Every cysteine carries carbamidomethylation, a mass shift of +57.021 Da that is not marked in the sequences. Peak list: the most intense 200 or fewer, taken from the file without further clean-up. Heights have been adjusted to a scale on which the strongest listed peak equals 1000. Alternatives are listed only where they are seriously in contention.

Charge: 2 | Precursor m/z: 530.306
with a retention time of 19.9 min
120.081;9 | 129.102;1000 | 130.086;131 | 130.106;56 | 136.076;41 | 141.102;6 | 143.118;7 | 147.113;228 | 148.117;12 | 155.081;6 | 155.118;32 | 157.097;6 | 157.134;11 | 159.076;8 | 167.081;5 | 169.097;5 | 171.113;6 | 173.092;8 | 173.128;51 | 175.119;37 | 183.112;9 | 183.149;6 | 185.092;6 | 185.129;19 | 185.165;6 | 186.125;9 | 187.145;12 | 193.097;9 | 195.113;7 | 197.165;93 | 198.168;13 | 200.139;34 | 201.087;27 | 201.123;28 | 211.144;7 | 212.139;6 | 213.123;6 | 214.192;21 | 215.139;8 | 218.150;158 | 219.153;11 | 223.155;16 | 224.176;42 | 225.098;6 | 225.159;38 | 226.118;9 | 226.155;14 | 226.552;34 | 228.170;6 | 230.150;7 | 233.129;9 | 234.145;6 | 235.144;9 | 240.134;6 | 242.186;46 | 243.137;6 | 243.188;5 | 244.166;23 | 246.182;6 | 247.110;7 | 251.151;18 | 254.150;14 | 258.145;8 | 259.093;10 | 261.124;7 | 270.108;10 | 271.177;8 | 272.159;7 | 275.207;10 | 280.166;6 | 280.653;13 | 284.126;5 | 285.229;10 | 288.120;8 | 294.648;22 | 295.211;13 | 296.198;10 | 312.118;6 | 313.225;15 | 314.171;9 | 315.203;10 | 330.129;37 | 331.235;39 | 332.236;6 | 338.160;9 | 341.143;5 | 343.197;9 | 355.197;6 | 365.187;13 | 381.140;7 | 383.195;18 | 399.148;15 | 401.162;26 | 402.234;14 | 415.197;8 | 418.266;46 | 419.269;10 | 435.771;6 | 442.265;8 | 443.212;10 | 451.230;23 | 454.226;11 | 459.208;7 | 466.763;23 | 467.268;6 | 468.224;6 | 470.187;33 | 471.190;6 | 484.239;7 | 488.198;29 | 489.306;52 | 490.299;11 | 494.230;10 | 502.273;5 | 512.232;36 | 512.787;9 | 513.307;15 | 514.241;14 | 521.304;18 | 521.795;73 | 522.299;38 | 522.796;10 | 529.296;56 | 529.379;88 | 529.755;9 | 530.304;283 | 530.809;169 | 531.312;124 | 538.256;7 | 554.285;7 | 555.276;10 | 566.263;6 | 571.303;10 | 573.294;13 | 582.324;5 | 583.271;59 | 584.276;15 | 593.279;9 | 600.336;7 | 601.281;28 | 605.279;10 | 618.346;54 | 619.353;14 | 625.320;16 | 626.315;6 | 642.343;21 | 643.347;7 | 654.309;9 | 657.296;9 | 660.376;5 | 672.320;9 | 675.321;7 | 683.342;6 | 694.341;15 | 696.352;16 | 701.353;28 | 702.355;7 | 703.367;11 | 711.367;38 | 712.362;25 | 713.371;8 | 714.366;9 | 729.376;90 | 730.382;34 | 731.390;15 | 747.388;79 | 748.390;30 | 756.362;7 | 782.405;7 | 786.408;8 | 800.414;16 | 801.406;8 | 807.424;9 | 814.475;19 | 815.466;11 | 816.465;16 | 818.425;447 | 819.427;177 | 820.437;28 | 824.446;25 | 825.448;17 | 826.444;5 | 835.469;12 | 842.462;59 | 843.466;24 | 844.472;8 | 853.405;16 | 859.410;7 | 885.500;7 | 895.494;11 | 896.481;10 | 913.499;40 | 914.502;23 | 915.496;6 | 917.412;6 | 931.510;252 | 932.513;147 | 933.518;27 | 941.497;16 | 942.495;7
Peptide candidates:
1. KLAEEASIAK (high, 99%)
Modifications: none; Elemental formula: C46H82N12O16; Share of listed intensity explained: 73%; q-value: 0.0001; Protein's organism: Fervidobacterium pennivorans; Order not fixed by the main ion series: none
Fragment matches: y1-H2O+ (129.10) | y8+ (818.43) | p++ (530.30) | y9+ (931.51) | y1+ (147.11) | y8+ 13C (819.43) | p++ 13C (530.81) | y2+ (218.15) | y9+ 13C (932.51) | y1-NH3+ (130.09) | p++ 13C2 (531.31) | b7+ (729.38) | y7+ (747.39) | p-NH3++ (521.80) | b8+ (842.46) | y1-H2O+ 13C (130.11) | y6+ (618.35) | y5+ (489.31) | b2+ (242.19) | y4+ (418.27) | b2-H2O+ (224.18) | b9+ (913.50) | y3+ (331.24) | p-NH3++ 13C (522.30) | b2-NH3+ (225.16) | b7-H2O+ (711.37) | internal AEE (330.13) | b7+ 13C (730.38) | y2-H2O+ (200.14) | y7+ 13C (748.39) | y2-NH3+ (201.12) | y8+ 13C2 (820.44) | internal AE (201.09) | y9+ 13C2 (933.52) | b8-H2O+ (824.45) | b8+ 13C (843.47) | b9+ 13C (914.50) | b6+ (642.34) | a2+ (214.19) | internal LA (185.13) | p-H2O++ (521.30) | b8-H2O+ 13C (825.45) | b6-NH3+ (625.32) | y8-H2O+ (800.41) | b3+ (313.23) | b7+ 13C2 (731.39) | y6+ 13C (619.35) | internal ASI-H2O (254.15) | b3-H2O+ (295.21) | y1+ 13C (148.12) | b9-H2O+ (895.49) | internal LA-CO (157.13) | y2+ 13C (219.15) | p-NH3++ 13C2 (522.80) | y4+ 13C (419.27) | internal EAS-H2O (270.11) | b5+ (571.30) | a3+ (285.23) | b3-NH3+ (296.20) | internal EE (259.09) | internal LAEE (443.21) | internal LAE (314.17) | internal ASIA (343.20) | internal EAS (288.12) | internal AE-CO (173.09) | b4+ (442.27) | b8+ 13C2 (844.47) | internal AS (159.08) | y8-NH3+ (801.41) | y6-H2O+ (600.34) | b5-NH3+ (554.29) | b6+ 13C (643.35) | a9+ (885.50) | internal ASI (272.16) | y3+ 13C (332.24) | internal AEE-H2O (312.12) | b8-H2O+ 13C2 (826.44) | b2+ 13C (243.19)

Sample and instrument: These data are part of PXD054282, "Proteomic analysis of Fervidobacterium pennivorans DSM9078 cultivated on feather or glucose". The material is from Fervidobacterium pennivorans DSM 9078. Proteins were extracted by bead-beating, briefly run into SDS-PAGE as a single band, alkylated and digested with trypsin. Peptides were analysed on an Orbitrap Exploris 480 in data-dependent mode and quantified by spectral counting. Digest: trypsin. The spectra were recorded on Orbitrap Exploris 480.